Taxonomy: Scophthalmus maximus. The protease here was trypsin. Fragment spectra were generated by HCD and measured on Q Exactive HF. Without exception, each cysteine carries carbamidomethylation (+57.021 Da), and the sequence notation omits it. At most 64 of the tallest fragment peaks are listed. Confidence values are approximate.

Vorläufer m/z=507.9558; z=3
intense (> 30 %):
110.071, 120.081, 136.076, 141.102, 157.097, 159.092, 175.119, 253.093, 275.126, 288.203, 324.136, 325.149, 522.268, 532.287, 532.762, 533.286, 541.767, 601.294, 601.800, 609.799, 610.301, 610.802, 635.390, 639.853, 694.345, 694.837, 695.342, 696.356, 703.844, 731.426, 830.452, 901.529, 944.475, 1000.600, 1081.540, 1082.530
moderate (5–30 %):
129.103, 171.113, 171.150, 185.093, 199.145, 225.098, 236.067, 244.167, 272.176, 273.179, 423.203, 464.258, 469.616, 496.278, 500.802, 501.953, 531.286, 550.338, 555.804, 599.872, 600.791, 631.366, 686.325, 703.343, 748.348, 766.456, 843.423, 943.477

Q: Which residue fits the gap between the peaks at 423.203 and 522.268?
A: The gap comes to 99.065. The residue that fits is valine (V), residue mass 99.068.

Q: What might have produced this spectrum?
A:
* DHAVVVGIYRPAPK, probability 0.99

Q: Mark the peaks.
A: {"immonium H": 110.07, "y1-H2O": 129.10, "immonium Y": 136.08, "a2": 225.10, "y2": 244.17, "b2": 253.09, "b3": 324.14, "b4": 423.20, "y13^3": 469.62, "y9^2": 500.80, "p-H2O^3": 501.95, "b5": 522.27, "y10^2": 550.34, "b10^2": 555.80, "y11^2": 599.87, "y12^2": 635.39, "b12^2": 639.85, "y6": 731.43, "y8": 901.53, "y9": 1000.60}